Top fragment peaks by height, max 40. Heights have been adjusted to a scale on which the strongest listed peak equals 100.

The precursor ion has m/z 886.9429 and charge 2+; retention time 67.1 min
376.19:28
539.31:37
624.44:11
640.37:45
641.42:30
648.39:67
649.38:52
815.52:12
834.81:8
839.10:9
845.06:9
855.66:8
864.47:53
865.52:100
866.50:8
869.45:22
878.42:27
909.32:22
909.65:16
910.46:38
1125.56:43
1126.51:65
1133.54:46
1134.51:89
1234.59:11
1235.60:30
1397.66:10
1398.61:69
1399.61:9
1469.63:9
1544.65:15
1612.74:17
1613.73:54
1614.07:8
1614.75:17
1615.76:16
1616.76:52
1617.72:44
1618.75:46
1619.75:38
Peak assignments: y5 648.39, y7 864.47, y10 1133.54, y11 1234.59, y12 1397.66, b1 376.19, b2 539.31, b3 640.37, b6 909.65, b8 1125.56
First choice: (+304.21)-AYTPGDTDLSWSR
Match confidence: very likely, 85%
Molecular formula: C72[13C]7H118N18[15N]2O26; Bond coverage: 5 of 12; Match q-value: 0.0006; From protein: OpcA, an allosteric effector of glucose-6-phosphate dehydrogenase, actinobacterial (KY5_1862, A0A291Q515); Location: 167-179; Protein's organism: Streptomyces formicae; Observed mass: 1771.871 Da; Stretches of unproven order: P4-D6, T7-D8, L9-R13

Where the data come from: Species of origin: Streptomyces formicae. Conditions of this sample: material: whole-cell biomass; medium: SFM agar; time: 5 days growth. Peptides were produced with trypsin as the protease. Measured on Orbitrap Eclipse (CID). Fragment masses are of low resolution, good to about 0.5 m/z.